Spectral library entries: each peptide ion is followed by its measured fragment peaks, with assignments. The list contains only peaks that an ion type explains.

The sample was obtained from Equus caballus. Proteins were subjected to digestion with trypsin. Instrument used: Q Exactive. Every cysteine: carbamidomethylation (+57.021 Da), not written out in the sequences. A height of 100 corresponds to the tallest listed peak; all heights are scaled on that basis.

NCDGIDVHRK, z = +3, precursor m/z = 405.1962
* 654.37;100 "y(5)"
* 636.36;12 "y(5)-H2O"
* 539.34;59 "y(4)"
* 440.27;99 "y(3)"
* 333.09;18 "internal CDG"
* 303.21;59 "y(2)"
* 286.19;21 "y(2)-NH3"
* 286.14;22 "internal DGI"
* 275.08;12 "b(2)"
* 270.17;10 "y(4)++"
* 147.11;23 "y(1)"
* 133.04;70 "C(cam) immonium"
* 130.09;15 "y(1)-NH3"
Chance of being right: 99%

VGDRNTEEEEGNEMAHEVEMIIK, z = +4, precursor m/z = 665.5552
* 1069.57;10 "y(9)"
* 1030.45;13 "b(9)"
* 998.53;10 "y(8)"
* 901.40;27 "b(8)"
* 861.48;9 "y(7)"
* 772.36;37 "b(7)"
* 744.36;11 "a(7)"
* 732.43;9 "y(6)"
* 633.36;8 "y(5)"
* 542.27;11 "b(5)"
* 504.32;9 "y(4)"
* 301.11;8 "internal EGN"
* 283.10;5 "internal EGN-H2O"
* 261.09;9 "internal EM"
* 260.20;46 "y(2)"
* 259.09;16 "internal EE"
* 244.09;5 "internal NE"
* 242.19;5 "y(2)-H2O"
* 241.08;24 "internal EE-H2O"
* 231.10;9 "internal TE"
* 229.12;5 "internal EV"
* 213.09;13 "internal TE-H2O"
* 209.10;5 "internal AH"
* 201.12;26 "internal EV-CO"
* 172.07;14 "internal GN"
* 157.10;10 "b(2)"
* 147.11;100 "y(1)"
* 130.09;82 "y(1)-NH3"
Chance of being right: 99%